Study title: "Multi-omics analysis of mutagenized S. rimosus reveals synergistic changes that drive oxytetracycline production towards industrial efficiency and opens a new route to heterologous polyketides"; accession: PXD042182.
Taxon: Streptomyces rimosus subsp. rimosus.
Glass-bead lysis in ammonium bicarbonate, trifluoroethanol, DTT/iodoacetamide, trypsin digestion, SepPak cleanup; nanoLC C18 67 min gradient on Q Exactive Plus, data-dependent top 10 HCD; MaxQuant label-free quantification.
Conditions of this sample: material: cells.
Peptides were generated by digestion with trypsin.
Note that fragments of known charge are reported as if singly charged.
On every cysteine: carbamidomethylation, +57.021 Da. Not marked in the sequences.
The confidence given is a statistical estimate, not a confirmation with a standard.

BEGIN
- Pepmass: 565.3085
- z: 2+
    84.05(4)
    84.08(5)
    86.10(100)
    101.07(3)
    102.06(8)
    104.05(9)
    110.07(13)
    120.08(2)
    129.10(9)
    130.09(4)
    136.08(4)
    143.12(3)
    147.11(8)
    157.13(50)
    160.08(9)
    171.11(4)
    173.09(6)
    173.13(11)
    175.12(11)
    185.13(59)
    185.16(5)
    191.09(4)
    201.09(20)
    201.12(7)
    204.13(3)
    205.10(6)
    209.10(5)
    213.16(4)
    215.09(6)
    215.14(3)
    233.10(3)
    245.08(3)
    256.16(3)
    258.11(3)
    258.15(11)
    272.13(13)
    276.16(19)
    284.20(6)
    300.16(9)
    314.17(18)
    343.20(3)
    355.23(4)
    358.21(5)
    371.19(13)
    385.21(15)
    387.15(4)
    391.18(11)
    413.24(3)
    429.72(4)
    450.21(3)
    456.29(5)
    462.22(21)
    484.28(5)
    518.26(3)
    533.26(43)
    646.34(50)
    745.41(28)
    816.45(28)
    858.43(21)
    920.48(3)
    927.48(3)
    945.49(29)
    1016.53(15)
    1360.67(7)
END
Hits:
#1 LAEAVIAADEK - 99%
PTMs: none; Precursor error: -0.2 ppm; Neutral mass: 1128.602 Da; Residues whose order the peaks leave open: none
Peak labels: 86.10 is imm. L/I | 185.13 is b2 | 646.34 is y6 | 157.13 is a2 | 533.26 is y5 | 945.49 is y9 | 745.41 is y7 | 816.45 is y8 | 462.22 is y4 | 201.09 is int. AE | 276.16 is y2 | 314.17 is b3 | 1016.53 is y10 | 385.21 is b4 | 371.19 is int. AEAV | 272.13 is int. AEA | 258.15 is y2-H2O | 391.18 is y3 | 129.10 is y1-H2O | 300.16 is int. EAV | 102.06 is imm. E | 147.11 is y1 | 284.20 is int. AVI | 173.09 is int. AE-CO | 84.08 is imm. K-NH3 | 484.28 is b5 | 185.16 is int. VI-CO | 84.05 is imm. E-H2O | 387.15 is int. AADE | 355.23 is int. AVIA | 213.16 is int. VI | 171.11 is int. AV | 130.09 is y1-NH3 | 413.24 is int. EAVI | 927.48 is y9-H2O | 143.12 is int. AV-CO | 256.16 is int. IAA | 258.11 is int. AAD | 245.08 is int. DE